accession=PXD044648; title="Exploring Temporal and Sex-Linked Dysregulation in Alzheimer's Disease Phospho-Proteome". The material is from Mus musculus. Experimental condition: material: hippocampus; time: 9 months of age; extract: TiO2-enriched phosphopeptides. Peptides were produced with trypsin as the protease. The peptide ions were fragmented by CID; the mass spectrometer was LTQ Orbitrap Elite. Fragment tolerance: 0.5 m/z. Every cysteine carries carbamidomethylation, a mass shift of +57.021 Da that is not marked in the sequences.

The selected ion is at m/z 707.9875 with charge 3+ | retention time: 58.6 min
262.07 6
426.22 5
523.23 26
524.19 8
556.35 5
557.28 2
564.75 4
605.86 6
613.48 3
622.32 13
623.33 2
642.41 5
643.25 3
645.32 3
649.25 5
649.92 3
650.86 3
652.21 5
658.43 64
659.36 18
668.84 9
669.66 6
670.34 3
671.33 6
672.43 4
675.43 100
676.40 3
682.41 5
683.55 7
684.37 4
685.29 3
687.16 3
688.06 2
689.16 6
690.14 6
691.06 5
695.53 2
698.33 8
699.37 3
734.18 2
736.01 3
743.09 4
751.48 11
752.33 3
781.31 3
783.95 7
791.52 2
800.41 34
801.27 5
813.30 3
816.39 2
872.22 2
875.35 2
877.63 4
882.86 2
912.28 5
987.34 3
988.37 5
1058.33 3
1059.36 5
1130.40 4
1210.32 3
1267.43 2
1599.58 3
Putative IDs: {"KQEAVQEVS(+79.97)FDEEPGPPR": 0.99}
Modified residues: phosphorylation on S9 | Molecular formula: C88H137N24O35P | Error: -0.4 ppm | Backbone bonds with an ion: 7 of 17 | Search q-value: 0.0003 | Protein: Microtubule-associated serine/threonine-protein kinase 3 (Mast3, Q3U214) | Order not shown by the fragments: K1-V5, Q6-E7, S9-D11, G15-R18
Peaks accounted for: 675.43 = precursor-98(3+), 800.41 = b13(2+), 523.23 = y5, 622.32 = b11-98(2+), 751.48 = b13-98(2+), 524.19 = y5 isotope, 783.95 = y13(2+), 605.86 = y10(2+), 556.35 = b5, 652.21 = y6, 426.22 = y4, 912.28 = b8, 564.75 = b10-98(2+), 813.30 = b7, 781.31 = y7, 1210.32 = y10, 736.01 = b12(2+), 1599.58 = b13, 557.28 = b5 isotope